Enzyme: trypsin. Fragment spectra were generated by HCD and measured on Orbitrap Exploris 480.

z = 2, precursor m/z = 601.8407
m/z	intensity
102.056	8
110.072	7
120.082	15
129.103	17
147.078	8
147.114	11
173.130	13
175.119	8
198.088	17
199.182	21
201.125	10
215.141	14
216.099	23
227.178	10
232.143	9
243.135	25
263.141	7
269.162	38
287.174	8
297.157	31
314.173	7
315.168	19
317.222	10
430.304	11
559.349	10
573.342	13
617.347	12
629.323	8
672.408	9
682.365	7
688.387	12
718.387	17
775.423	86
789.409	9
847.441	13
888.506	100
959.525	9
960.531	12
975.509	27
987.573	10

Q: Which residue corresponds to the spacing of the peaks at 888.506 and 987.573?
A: Gap: 99.067 | Match: valine (V) | Residue mass: 99.068

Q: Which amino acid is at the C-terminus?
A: Lysine, symbol K.

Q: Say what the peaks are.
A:
  102.056 Imm-E
  129.103 y1-H2O
  147.114 y1
  173.130 internal-TV-CO
  198.088 b3-H2O
  201.125 internal-TV
  215.141 internal-EL-CO
  216.099 b3
  243.135 internal-EL
  287.174 a4
  297.157 b4-H2O
  315.168 b4
  317.222 y3
  430.304 y4
  559.349 y5
  688.387 y6
  775.423 y7
  888.506 y8
  987.573 y9

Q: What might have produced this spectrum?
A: GGTVISEELGLK
Estimated confidence: 99%

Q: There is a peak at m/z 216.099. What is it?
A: m/z: 216.099 | Ion: b3 | Description: the first 3 residues (GGT), charge 1+

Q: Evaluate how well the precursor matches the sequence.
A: Theory gives m/z 601.8350; the error is then +9.5 ppm.